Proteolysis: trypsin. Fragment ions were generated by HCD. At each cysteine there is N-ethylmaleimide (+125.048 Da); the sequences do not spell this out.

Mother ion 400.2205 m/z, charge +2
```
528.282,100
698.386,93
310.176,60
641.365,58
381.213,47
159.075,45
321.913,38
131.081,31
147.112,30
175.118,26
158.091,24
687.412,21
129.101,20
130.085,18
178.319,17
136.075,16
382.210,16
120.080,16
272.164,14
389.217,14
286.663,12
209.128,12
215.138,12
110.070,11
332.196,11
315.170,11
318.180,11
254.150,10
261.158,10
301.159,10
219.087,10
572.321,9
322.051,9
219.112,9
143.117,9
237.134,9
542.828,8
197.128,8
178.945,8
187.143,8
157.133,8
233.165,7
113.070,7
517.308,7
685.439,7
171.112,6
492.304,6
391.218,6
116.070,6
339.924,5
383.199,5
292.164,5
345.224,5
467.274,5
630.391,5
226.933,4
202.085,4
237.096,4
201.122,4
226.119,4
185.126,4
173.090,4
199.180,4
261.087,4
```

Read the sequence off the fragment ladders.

The neutral mass is 798.426 Da for the 2+ precursor at m/z 400.2205.

y-ion ladder, read starting at the C-terminus, from H2O plus a proton (19.018):
y1 147.112: +128.094 = K
y2 310.176: +163.064 = Y
y3 381.213: +71.037 = A
y4 528.282: +147.069 = F
y5 641.365: +113.083 = L/I
y6 698.386: +57.021 = G
The last y ion falls 101.05 short of MH+, which corresponds to T

The matched peptide is TGLFAYK, calculated mass 798.428 Da. The ladders do not distinguish L from I.

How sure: firm
Interpreted peaks: immonium F = 120.080, y1-H2O = 129.101, y1-NH3 = 130.085, a2 = 131.081, immonium Y = 136.075, internal-GL-CO = 143.117, y1 = 147.112, b2 = 159.075, internal-GL = 171.112, internal-FA = 219.112, internal-LF-CO = 233.165, b3-H2O = 254.150, internal-LF = 261.158, y2-H2O = 292.164, y2 = 310.176, internal-GLF = 318.180, internal-LFA = 332.196, y3 = 381.213, internal-GLFA = 389.217, p-H2O++ = 391.218, y4 = 528.282, y5 = 641.365, y6 = 698.386